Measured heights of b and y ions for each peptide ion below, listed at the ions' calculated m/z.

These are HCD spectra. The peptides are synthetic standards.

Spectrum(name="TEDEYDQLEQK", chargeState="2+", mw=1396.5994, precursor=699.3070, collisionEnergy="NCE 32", mz_values=np.array([147.113,231.098,275.171,346.124,404.214,517.298,645.357,760.384,923.447,1052.490,1167.516]), intensity_values=np.array([35,100,30,15,25,35,30,55,75,20,100]), assignment=["y1","b2","y2","b3","y3","y4","y5","y6","y7","y8","y9"])

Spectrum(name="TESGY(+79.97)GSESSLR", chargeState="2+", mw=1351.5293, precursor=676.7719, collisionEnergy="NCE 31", mz_values=np.array([175.119,231.098,288.203,318.130,375.151,375.235,462.267,489.700,518.211,561.727,591.310,618.181,626.248,678.342,735.363,978.393,1035.414,1122.446,1251.489]), intensity_values=np.array([12,58,5,11,2,10,26,3,14,54,16,4,2,17,69,23,47,100,1]), assignment=["y1","b2","y2","b3","b4","y3","y4","y8++","y9++","y10++","y5","b5","y11++","y6","y7","y8","y9","y10","y11"])

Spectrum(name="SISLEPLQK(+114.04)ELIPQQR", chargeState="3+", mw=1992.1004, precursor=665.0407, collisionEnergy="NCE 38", mz_values=np.array([175.119,201.123,264.648,288.155,303.178,321.190,431.236,528.289,530.282,563.322,641.373,732.420,754.457,883.500,1125.637,1253.696,1366.780,1463.833]), intensity_values=np.array([10,27,5,6,3,1,3,100,2,1,17,6,13,15,12,5,2,5]), assignment=["y1","b2","y4++","b3","y2","y5++","y3","y4","b5","y8++","y5","y11++","y6","y7","y8","y9","y10","y11"])

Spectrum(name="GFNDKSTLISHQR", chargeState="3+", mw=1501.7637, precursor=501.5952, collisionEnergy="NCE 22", mz_values=np.array([175.119,205.097,220.622,264.138,303.178,320.680,377.222,432.217,434.167,440.236,471.262,488.759,527.268,532.275,535.309,562.262,592.823,600.804,640.353,649.844,750.342,753.437,863.426,976.510]), intensity_values=np.array([2,13,4,21,9,32,9,9,4,24,9,9,95,6,26,2,20,3,30,100,18,3,62,10]), assignment=["y1","b2","y3++","y4++","y2","y5++","y6++","b8++","b4","y3","y8++","b9++","y4","b10++","y9++","b5","y10++","b11++","y5","y11++","b7","y6","b8","b9"])

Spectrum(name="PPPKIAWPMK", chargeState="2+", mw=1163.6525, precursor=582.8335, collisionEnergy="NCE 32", mz_values=np.array([147.113,195.113,278.153,375.206,395.734,420.261,437.254,444.261,485.781,509.781,533.345,534.307,561.285,604.382,632.323,745.407,790.461,873.502,970.554,1018.554,1067.607]), intensity_values=np.array([11,8,3,19,3,2,3,3,22,2,2,100,5,3,5,8,8,5,32,3,12]), assignment=["y1","b2","y2","y3","b7++","b4","y7++","b8++","y8++","b9++","b5","y9++","y4","b6","y5","y6","b7","y7","y8","b9","y9"])

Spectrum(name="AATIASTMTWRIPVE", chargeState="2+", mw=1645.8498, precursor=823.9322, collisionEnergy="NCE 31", mz_values=np.array([143.081,148.060,244.129,247.129,344.182,357.213,428.250,457.266,613.367,799.446,900.494,1031.534,1132.582,1190.599,1219.614,1290.651,1303.683]), intensity_values=np.array([11,71,83,42,98,40,22,29,41,42,75,52,79,51,100,96,61]), assignment=["b2","y1","b3","y2","y3","b4","b5","y4","y5","y6","y7","y8","y9","b11","y10","y11","b12"])